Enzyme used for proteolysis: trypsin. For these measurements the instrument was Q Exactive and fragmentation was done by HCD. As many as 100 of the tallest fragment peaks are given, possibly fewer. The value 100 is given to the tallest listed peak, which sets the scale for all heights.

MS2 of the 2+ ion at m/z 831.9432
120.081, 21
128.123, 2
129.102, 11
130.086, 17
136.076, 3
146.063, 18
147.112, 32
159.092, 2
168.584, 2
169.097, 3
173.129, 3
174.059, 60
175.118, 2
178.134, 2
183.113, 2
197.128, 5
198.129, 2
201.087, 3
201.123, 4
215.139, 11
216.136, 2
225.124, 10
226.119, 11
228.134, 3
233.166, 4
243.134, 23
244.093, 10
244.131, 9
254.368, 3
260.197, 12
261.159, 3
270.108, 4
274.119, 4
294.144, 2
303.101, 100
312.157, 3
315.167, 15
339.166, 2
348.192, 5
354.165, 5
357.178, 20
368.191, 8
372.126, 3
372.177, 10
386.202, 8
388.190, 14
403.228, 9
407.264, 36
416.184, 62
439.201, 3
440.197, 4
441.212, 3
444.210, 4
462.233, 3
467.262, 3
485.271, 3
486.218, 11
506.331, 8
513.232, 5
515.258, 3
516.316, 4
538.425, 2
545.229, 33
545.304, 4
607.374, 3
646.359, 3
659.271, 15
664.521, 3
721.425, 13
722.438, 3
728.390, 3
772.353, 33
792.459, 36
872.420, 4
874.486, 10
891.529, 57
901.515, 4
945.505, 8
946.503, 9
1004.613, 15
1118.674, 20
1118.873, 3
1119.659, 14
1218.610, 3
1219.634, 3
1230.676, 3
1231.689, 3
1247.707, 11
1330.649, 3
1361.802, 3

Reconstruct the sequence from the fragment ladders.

The precursor ion (m/z 831.9432, charge 2+) has a neutral mass of 1661.872 Da.

y ladder as read from the C-terminus, with water plus a proton (19.018) as the base:
y1 147.112: +128.094 = K
y2 260.197: +113.085 = L/I
y3 407.264: +147.067 = F
y4 506.331: +99.067 = V
y5 607.374: +101.043 = T
y6 721.425: +114.051 = N
y7 792.459: +71.034 = A
y8 891.529: +99.070 = V
y9 1004.613: +113.084 = L/I
y11 1247.707: +243.094 = a gap consistent with D + Q, or E + N, or G + W
From the final y ion to the whole peptide (MH+): 415.17 = an unread stretch

Beginning at a proton (1.007), read the b ions from the N-terminus:
b1 174.059: +173.052 = M with the terminal +42.01
b2 303.101: +129.042 = E
b3 416.184: +113.083 = L/I
b4 545.229: +129.045 = E
b5 659.271: +114.042 = N
b6 772.353: +113.082 = L/I

Peptide matched to the spectrum: [Acetyl]-MELENIVANTVFIK, computed mass 1661.870 Da. Caveat: nothing in these steps tells L from I.

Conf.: firm, 99%
Ion assignments: 120.081: immonium F | 129.102: y1-H2O | 130.086: y1-NH3 | 146.063: a1 | 147.112: y1 | 173.129: int. TV-CO | 174.059: b1 | 183.113: int. TV-H2O | 201.123: int. TV | 215.139: int. EL-CO | 225.124: int. EL-H2O | 228.134: int. NI | 233.166: int. FI-CO | 243.134: int. EL | 244.093: int. EN | 260.197: y2 | 261.159: int. FI | 303.101: b2 | 315.167: int. NTV | 339.166: int. LEN-H2O | 348.192: int. TVF | 354.165: int. ELE-H2O | 357.178: int. LEN | 372.177: int. ELE | 386.202: int. VANT | 388.190: a3 | 407.264: y3 | 416.184: b3 | 462.233: int. NTVF | 486.218: int. ELEN | 506.331: y4 | 545.229: b4 | 607.374: y5 | 659.271: b5 | 721.425: y6 | 772.353: b6 | 792.459: y7 | 891.529: y8 | 1004.613: y9 | 1230.676: y11-NH3 | 1231.689: y11-NH3 iso1 | 1247.707: y11